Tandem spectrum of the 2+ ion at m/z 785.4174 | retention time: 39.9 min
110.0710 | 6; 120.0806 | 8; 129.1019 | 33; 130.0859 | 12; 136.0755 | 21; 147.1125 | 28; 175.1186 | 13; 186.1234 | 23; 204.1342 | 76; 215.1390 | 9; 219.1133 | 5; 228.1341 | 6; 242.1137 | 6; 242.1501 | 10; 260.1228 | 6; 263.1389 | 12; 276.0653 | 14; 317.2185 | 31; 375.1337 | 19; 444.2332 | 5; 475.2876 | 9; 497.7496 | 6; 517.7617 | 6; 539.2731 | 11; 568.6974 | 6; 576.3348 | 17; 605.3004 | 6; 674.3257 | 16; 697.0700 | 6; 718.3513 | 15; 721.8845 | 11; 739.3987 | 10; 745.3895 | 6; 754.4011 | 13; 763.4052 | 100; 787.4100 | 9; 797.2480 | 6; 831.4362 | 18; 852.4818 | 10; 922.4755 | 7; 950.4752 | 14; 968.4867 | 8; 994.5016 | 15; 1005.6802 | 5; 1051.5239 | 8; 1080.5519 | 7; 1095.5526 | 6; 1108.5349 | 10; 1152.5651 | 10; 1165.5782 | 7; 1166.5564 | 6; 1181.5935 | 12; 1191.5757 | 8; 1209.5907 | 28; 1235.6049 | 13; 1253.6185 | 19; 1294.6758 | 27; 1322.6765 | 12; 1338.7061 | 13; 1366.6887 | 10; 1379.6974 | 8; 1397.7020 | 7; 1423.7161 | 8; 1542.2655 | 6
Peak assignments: 147.1125 y1+ +K, 204.1342 y2+ +G, 317.2185 y3+ +L, 475.2876 y5+ +GT, 576.3348 y6+ +T, 739.3987 y7+ +Y, 852.4818 y8+ +I, 721.8845 y13++, 718.3513 b6+, 831.4362 b7+ +I, 994.5016 b8+ +Y, 497.7496 b8++, 1095.5526 b9+ +T, 1152.5651 b10+ +G, 1253.6185 b11+ +T, 1366.6887 b12+ +L, 1423.7161 b13+ +G, 129.1019 y1-H2O+, 130.0859 y1-NH3+, 186.1234 y2-H2O+, 950.4752 y9-NH3+, 539.2731 b9-H2O++, 1235.6049 b11-H2O+, 263.1389 a2+, 1338.7061 a12+, 215.1390 int(TL), 242.1137 int(TGT-H2O), 260.1228 int(TGT), 136.0755 imm. Y
First choice: (+26)-TYGRVDIYTGTLGK [80%]
Neutral mass: 1568.820 Da

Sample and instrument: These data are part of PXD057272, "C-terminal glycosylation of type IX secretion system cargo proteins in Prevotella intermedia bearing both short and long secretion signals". The sample material stems from Prevotella intermedia ATCC 25611 = DSM 20706. Sample details: strain: ATCC 25611; medium: brain-heart infusion and tryptic soy broth with hemin, vitamin K and cysteine; time: 24 h growth. The proteins were cleaved with trypsin. Measurements were performed with Orbitrap Fusion Lumos as the instrument.